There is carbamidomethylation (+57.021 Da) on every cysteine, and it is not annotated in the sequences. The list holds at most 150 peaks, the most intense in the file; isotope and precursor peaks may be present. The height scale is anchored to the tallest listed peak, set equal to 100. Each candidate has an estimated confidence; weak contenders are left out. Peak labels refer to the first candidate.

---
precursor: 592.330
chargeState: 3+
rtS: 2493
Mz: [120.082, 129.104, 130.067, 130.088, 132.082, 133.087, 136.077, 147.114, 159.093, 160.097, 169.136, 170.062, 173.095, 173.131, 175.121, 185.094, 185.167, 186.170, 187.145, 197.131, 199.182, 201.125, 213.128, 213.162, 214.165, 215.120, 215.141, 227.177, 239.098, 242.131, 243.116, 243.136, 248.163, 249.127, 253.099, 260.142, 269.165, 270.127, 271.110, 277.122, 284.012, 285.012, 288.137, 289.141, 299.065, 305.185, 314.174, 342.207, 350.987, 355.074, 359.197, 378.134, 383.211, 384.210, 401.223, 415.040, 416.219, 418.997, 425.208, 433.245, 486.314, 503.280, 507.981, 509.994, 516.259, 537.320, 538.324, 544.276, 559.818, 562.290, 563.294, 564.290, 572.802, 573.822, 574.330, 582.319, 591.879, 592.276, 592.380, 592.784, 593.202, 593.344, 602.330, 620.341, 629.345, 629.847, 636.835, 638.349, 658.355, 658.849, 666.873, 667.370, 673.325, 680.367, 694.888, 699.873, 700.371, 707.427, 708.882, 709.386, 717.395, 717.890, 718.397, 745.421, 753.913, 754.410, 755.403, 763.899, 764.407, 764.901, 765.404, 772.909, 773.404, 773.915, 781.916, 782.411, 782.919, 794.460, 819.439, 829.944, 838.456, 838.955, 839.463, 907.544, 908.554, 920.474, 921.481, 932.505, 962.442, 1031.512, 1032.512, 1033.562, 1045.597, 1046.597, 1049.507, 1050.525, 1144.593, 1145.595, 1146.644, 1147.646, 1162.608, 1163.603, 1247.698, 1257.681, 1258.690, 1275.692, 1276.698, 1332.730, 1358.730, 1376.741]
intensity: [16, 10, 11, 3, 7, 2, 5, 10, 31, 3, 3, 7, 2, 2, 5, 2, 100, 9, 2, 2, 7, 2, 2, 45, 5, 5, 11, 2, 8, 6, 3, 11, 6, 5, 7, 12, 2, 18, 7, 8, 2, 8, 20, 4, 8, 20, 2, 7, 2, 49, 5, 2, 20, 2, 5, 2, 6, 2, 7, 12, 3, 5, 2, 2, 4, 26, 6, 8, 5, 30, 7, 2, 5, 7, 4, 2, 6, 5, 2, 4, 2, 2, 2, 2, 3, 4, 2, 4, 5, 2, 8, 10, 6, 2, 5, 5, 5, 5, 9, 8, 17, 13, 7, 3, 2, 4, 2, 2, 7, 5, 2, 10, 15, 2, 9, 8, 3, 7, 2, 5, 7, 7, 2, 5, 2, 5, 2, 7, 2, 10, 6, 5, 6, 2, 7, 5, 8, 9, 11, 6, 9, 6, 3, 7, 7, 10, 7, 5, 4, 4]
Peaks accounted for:
ion	m/z
y1	147.114
y2	248.163
y3	305.185
y4	433.245
y5	562.290
y11	1332.730
y11 2+	666.873
y12 2+	717.395
y13 2+	781.916
y14 2+	838.456
b2	213.162
b3	342.207
y1-H2O	129.104
y1-NH3	130.088
y4-NH3	416.219
y5-H2O	544.276
y6-H2O	673.325
y11-NH3 2+	658.355
y12-NH3 2+	708.882
y13-H2O 2+	772.909
y13-NH3 2+	773.404
y14-NH3 2+	829.944
b13-H2O 2+	755.403
a2	185.167
int TL-CO	187.145
int TL-H2O	197.131
int LL-CO	199.182
int TL	215.141
int LL	227.177
int LE	243.136
int WT-CO	260.142
int WT-H2O	270.127
int WT	288.137
int ETK	359.197
int WTL-H2O	383.211
int WTL	401.223
imm(W)	159.093
imm(W) 13C	160.097
a2 13C	186.170
b2 13C	214.165
int WT 13C	289.141
y5 13C	563.294
y11 2+ 13C	667.370
y12-NH3 2+ 13C	709.386
y12 2+ 13C	717.890
y12 2+ 13C2	718.397
y13 2+ 13C	782.411
y13 2+ 13C2	782.919
y14 2+ 13C	838.955
y14 2+ 13C2	839.463
Proposed sequence: VLETKWTLLQ(deam)EQGTK, 0.95
PTMs: deamidation on Q10
Calculated monoisotopic mass: 1773.9513 Da
Share of listed intensity explained: 52%
Protein match: Keratin, type II cytoskeletal 6A (KRT6A, P02538)
Precursor neutral mass: 1773.968 Da

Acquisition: This one is from Homo sapiens. Cleavage enzyme: trypsin. Fragmentation used: HCD.